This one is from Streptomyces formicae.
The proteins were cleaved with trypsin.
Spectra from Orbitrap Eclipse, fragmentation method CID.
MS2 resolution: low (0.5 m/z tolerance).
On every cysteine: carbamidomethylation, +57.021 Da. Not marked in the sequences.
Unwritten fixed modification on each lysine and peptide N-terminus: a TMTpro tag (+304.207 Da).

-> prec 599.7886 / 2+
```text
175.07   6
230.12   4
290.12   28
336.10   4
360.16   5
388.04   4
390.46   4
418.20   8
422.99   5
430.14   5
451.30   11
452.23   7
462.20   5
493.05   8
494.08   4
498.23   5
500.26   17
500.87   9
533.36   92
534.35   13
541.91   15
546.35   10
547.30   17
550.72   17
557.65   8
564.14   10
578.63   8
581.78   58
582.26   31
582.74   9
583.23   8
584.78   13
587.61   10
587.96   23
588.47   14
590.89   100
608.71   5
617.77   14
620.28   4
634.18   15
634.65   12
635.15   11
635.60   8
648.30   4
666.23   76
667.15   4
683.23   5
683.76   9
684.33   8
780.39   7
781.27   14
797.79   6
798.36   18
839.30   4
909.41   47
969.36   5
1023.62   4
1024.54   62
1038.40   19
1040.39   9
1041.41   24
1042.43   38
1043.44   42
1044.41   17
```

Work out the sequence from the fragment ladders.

In neutral form, the 2+ precursor at m/z 599.7886 has a mass of 1197.563 Da.

The y ladder begins at 19.018 (water plus a proton) and is read from the C-terminus:
y1 175.07: +156.05 = R
y2 290.12: +115.05 = D
y? 666.23: +376.11 = a stretch of undetermined residues
y? 781.27: +115.04 = D
Final y -> MH+: 417.30 = L/I with the terminal +304.21

From the N-terminus, the b series, with one proton (1.007) as its origin:
b1 418.20: +417.19 = L/I with the terminal +304.21
b2 533.36: +115.16 = D
b3 620.28: +86.92 = S
b4 780.39: +160.11 = C(+57.02)
b5 909.41: +129.02 = E
b6 1024.54: +115.13 = D
Beyond the last b ion, up to the whole peptide (MH+, less water): 156.02 = R

Peptide: LDSCEDR | calculated mass: 1197.562 Da. The mass differences alone cannot distinguish L from I.

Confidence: very strong, 99%
Matched peaks:
m/z 590.89: precursor-H2O^2
m/z 533.36: b2
m/z 666.23: y5
m/z 1024.54: b6
m/z 909.41: b5
m/z 290.12: y2
m/z 781.27: y6
m/z 534.35: b2 M+1
m/z 418.20: b1
m/z 780.39: b4
m/z 175.07: y1
m/z 667.15: y5 M+1
m/z 620.28: b3
m/z 648.30: y5-H2O